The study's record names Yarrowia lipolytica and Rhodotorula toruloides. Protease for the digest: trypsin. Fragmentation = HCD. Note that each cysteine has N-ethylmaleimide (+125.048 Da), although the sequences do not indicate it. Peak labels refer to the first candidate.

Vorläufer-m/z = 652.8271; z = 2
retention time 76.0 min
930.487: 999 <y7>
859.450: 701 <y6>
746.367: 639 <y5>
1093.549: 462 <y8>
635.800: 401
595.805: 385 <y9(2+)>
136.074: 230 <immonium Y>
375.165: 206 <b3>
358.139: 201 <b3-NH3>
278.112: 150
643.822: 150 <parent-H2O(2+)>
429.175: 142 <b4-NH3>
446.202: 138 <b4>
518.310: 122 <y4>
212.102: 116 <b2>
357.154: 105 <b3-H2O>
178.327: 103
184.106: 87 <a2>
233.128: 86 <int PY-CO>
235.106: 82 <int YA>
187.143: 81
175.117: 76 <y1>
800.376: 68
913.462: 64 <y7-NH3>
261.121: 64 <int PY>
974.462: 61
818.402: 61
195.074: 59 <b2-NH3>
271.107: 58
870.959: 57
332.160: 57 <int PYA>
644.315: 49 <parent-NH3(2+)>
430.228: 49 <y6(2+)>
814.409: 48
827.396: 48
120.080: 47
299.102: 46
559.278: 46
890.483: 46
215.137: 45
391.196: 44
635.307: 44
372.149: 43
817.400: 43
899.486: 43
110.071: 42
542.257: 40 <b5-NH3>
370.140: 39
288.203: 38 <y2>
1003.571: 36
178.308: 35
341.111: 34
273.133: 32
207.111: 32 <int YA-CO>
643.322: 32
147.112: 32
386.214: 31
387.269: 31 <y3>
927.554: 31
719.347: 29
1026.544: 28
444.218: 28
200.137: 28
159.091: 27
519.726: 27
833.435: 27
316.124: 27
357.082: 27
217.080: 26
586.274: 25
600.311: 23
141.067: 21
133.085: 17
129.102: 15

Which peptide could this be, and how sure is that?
{"NPYAICMVIR": "confident, 99%"}

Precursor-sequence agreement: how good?
A theoretical m/z of 652.8281 puts the error at -1.6 ppm.

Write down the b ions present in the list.
b2, b3 and b4.